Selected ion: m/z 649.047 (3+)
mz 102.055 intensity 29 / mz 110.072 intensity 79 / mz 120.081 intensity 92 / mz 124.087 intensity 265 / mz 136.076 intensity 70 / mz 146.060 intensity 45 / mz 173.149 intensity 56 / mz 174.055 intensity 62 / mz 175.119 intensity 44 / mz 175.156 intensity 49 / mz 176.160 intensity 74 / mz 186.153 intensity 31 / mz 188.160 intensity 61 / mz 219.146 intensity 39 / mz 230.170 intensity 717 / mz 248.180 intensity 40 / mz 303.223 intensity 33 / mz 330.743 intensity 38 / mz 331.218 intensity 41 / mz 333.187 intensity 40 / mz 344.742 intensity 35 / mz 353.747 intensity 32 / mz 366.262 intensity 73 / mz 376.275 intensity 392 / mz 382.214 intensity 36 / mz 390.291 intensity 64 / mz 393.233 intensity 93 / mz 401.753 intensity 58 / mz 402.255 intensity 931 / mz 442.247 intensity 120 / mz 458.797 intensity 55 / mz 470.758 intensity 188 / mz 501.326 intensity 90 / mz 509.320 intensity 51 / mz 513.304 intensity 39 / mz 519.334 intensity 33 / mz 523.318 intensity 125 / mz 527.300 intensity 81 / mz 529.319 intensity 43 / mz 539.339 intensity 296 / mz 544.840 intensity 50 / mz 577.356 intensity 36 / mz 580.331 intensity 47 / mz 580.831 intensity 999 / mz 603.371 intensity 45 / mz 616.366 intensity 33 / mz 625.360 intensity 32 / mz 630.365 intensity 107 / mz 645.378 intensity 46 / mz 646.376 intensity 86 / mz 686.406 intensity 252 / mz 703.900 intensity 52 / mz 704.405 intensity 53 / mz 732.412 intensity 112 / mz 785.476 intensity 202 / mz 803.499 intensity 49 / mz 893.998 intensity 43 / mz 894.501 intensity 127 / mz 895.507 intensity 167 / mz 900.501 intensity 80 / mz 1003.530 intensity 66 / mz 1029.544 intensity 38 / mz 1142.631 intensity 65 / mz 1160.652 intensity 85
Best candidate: (tmt)-TK(tmt)DIEDVFYK(tmt) (99%)
Intensity explained: 63%
Bond coverage: 9 of 9
Organism: Mus musculus
Stretches of unproven order: none
Assignments: y1 (376.28), y2 (539.34), y3 (686.41), y4 (785.48), y5 (900.50), y6 (1029.54), y7 (1142.63), b1 (331.22), b2²⁺ (344.74), b3 (803.50), b3²⁺ (402.26), b4²⁺ (458.80), b5²⁺ (523.32), b6 (1160.65), b6²⁺ (580.83), b7²⁺ (630.37), b8²⁺ (703.90), a1 (303.22), E immonium (102.06), F immonium (120.08), Y immonium (136.08), intact tag (230.17), b8²⁺ M+1 (704.41)

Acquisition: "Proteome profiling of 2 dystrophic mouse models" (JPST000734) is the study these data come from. Organism of origin: Mus musculus. Sample details: strain: C57BL/6 background; material: tibialis anterior muscle; health: mixed: healthy and Duchenne muscular dystrophy models; multiplexed genotypes: wild type, mdx, mdx52 (3 mice each); fraction: IEF fraction 58. Protein cleavage by trypsin. Acquisition: HCD on Q Exactive.